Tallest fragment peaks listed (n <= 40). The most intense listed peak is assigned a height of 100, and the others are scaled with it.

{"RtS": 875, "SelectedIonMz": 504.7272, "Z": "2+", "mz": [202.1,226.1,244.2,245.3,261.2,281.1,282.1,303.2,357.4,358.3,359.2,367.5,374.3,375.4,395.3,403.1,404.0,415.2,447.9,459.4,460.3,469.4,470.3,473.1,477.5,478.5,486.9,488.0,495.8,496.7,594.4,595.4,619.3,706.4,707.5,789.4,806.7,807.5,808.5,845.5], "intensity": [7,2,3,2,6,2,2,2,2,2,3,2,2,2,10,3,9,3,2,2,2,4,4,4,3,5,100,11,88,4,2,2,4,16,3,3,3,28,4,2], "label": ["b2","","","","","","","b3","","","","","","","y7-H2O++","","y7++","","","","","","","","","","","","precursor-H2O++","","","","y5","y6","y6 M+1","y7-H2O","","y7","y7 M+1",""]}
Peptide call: NSTSDDIEK (firm)
Mods: none
Molecular formula: C39H65N11O20
Calculated monoisotopic mass: 1007.4407 Da
Precursor mass error: -0.9 ppm
Cleavages seen: 3 of 8
From protein: Thiamine biosynthesis protein ThiH (thiH, Q185U4)
Observed mass: 1007.440 Da

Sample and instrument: Sample origin: Clostridioides difficile 630. The study establishes 15N metabolic labeling for relative protein quantification in Clostridioides difficile 630Δerm. Cytosolic proteomes of cells grown in complex medium (BHI) and two minimal media (CDMM, CDCM), harvested in late exponential and early stationary phase in biological triplicates, were spiked with a 15N-labelled heavy standard and compared with label-free quantification (NSAF, LFQ). Cytosolic protein from sonicated cells, 14N sample mixed 1:1 with 15N heavy standard, SDS-PAGE with 10 gel slices, in-gel trypsin digestion, iRT peptides; nanoLC C18 80 min gradient, LTQ Orbitrap Velos Pro, top-20 DDA. The sample: strain: 630Δerm; material: cells; extract: cytosolic protein fraction; medium: brain heart infusion (BHI) complex medium; time: late exponential phase; internal standard: 15N-labelled cells grown on 15N-CDCM. The proteins had been digested by trypsin. The instrument was LTQ Orbitrap Velos, and the fragmentation method was CID. Fragment tolerance: 0.5 m/z.